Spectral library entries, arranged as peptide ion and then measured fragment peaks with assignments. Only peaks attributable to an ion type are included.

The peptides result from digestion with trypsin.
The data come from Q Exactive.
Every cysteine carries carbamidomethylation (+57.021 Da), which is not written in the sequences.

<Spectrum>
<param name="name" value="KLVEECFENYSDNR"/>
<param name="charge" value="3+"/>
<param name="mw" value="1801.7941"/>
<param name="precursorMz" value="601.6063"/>
<mass>133.043 136.076 158.092 175.119 201.123 229.118 249.124 259.093 272.135 277.118 280.111 289.162 290.081 308.107 313.260 323.244 341.255 358.160 387.162 401.113 404.189 419.121 437.150 452.288 470.297 474.194 491.221 518.194 571.344 581.329 599.340 636.275 637.261 654.284 731.373 741.361 751.302 759.370 768.327 878.444 879.359 880.346 888.423 897.371 906.438 1027.412 1035.481 1044.436 1149.527</mass>
<RelativeIntensity>11 39 3 19 3 6 3 3 16 9 6 100 6 4 3 6 12 5 5 9 16 8 7 5 10 4 72 4 3 8 21 3 4 49 7 13 36 48 79 9 8 33 7 25 17 8 18 6 15</RelativeIntensity>
<label>"immonium C(cam)" "immonium Y" "y1-NH3" "y1" "int. VE-CO" "int. VE" "int. FE-CO" "int. EE" "y2-NH3" "int. FE" "int. CF-CO" "y2" "int. EC" "int. CF" "a3" "b3-H2O" "b3" "int. VEE" "y3-NH3" "int. EEC-H2O" "y3" "int. EEC" "int. ECF" "b4-H2O" "b4" "y4-NH3" "y4" "int. VEEC" "a5" "b5-H2O" "b5" "y5-H2O" "y5-NH3" "y5" "a6" "b6-H2O" "y6-NH3" "b6" "y6" "a7" "y7-H2O" "y7-NH3" "b7-H2O" "y7" "b7" "y8-NH3" "b8" "y8" "b9"</label>
</Spectrum>
Estimated confidence: 0.99

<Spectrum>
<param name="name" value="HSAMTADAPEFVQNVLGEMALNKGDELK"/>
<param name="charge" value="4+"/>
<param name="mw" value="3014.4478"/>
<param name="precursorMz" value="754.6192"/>
<mass>214.119 225.098 227.103 228.134 243.109 260.197 277.118 288.119 291.129 296.136 298.139 300.154 342.178 371.229 374.171 375.202 389.149 389.240 427.175 441.246 473.240 510.214 528.224 559.798 561.286 581.250 599.259 601.299 689.382 696.277 714.288 757.330 767.313 785.325 786.401 803.428 870.953 916.510 987.547 993.408 1011.420 1118.587 1158.481 1247.632 1286.637 1304.652 1399.736 1417.735 1516.805 1630.843 1741.891 1758.900 1857.967 2005.046 2231.128</mass>
<RelativeIntensity>4 15 30 5 8 9 4 3 4 7 3 2 15 4 18 2 2 3 10 3 6 10 9 4 16 6 14 4 14 16 72 15 26 84 4 27 4 28 30 5 48 31 11 11 7 100 3 92 25 29 26 22 15 22 34</RelativeIntensity>
<label>"int. NV" "b2" "int. PE" "int. VQ" "int. QN" "y2" "int. EF" "int. TAD" "b6-H2O 2+" "b3" "int. APE" "int. LGE" "int. VQN" "y3-H2O" "int. PEF" "int. FVQ" "int. GEMA" "y3" "b4" "int. VQNV" "int. PEFV" "b5-H2O" "b5" "y10 2+" "y5" "b6-H2O" "b6" "int. PEFVQ" "y6" "b7-H2O" "b7" "a8" "b8-H2O" "b8" "y7-NH3" "y7" "y16-H2O 2+" "y8" "y9" "b10-H2O" "b10" "y10" "b11" "y11" "y12-H2O" "y12" "y13-H2O" "y13" "y14" "y15" "y16-NH3" "y16" "y17" "y18" "y20"</label>
</Spectrum>
Estimated confidence: 0.99

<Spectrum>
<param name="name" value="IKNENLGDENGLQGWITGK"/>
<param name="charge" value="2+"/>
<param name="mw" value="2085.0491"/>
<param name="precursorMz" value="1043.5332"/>
<mass>147.113 159.091 204.134 215.139 242.186 244.093 305.182 358.136 400.185 418.267 471.221 485.273 582.288 599.317 604.347 661.367 712.398 772.400 789.425 1073.579 1184.562 1202.610 1317.634 1374.668 1712.818</mass>
<RelativeIntensity>5 8 19 5 6 11 60 9 21 38 7 7 7 12 21 63 9 14 30 24 14 37 13 100 14</RelativeIntensity>
<label>"y1" "immonium W" "y2" "int. IT" "b2" "int. NE" "y3" "int. NEN" "int. NLGD" "y4" "int. NENL" "b4" "b5-NH3" "b5" "y5" "y6" "b6" "y7-NH3" "y7" "y10" "b11" "y11" "y12" "y13" "y16-H2O"</label>
</Spectrum>
Estimated confidence: 0.99

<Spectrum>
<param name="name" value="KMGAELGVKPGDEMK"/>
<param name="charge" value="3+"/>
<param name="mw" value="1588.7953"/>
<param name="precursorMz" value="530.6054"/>
<mass>129.103 130.087 147.113 258.110 260.107 260.144 270.108 278.154 338.652 371.194 389.150 389.187 399.152 517.243 579.245 658.285 676.298 758.424 786.419 804.391 960.483 1073.566 1330.672 1461.709</mass>
<RelativeIntensity>100 14 24 8 5 3 12 10 8 3 4 6 18 4 7 10 87 3 11 17 20 14 10 6</RelativeIntensity>
<label>"y1-H2O" "y1-NH3" "y1" "int. GAE" "int. MGA" "b2" "int. PGD" "y2" "y6 2+" "int. GAEL" "int. MGAE" "y3-H2O" "int. PGDE" "b5" "y5" "y6-H2O" "y6" "a8" "b8" "y7" "y9" "y10" "y13" "y14"</label>
</Spectrum>
Estimated confidence: 0.99